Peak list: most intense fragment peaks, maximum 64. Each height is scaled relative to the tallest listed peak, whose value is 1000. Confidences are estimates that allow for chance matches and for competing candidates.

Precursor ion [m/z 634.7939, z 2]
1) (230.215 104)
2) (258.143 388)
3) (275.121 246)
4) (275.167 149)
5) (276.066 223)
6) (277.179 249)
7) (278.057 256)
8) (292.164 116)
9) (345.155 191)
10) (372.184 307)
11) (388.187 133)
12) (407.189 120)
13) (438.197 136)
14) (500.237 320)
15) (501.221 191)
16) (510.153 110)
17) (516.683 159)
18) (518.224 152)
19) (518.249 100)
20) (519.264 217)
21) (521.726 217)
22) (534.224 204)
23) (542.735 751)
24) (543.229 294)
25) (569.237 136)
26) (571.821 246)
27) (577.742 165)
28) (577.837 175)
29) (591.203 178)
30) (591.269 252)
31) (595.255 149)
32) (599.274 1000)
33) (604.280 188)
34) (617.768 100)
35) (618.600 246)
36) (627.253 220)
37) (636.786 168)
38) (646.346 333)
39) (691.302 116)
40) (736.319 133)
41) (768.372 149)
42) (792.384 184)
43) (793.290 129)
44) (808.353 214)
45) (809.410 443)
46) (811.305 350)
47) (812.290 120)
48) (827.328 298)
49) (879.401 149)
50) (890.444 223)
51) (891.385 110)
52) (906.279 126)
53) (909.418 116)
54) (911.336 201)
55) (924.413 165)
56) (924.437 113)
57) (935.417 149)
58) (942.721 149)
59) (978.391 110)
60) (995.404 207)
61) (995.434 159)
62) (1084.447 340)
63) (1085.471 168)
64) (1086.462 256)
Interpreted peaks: 275.167 is y2 +QK, 518.249 is y4 +QD, 646.346 is y5 +K, 809.410 is y6 +Y, 924.437 is y7 +D, 1084.447 is y8 +C[Carbamidomethyl], 542.735 is y8++, 599.274 is y9++ +L, 345.155 is b3 +ALC[Carbamidomethyl], 879.401 is b7, 258.143 is y2-NH3, 372.184 is y3-H2O, 500.237 is y4-H2O, 501.221 is y4-NH3, 792.384 is y6-NH3, 534.224 is y8-NH3++, 407.189 is internal-DYK
Call: ALC[Carbamidomethyl]DYKQDQK (secure, 99%)
Modifications: carbamidomethylation on C3
Formula: C53H85N15O19S
Neutral mass: 1267.573 Da
Stretches of unproven order: Q9-K10

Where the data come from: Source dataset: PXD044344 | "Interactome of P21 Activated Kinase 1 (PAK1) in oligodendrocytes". The sample material stems from Rattus norvegicus. Sample conditions: material: primary oligodendrocyte culture cells; treatment: anti-PAK1 immunoprecipitation; time: 4 days in vitro; extract: PAK1 immunoprecipitate, in-gel trypsin digest. Digestion enzyme: trypsin. The instrument was timsTOF Pro.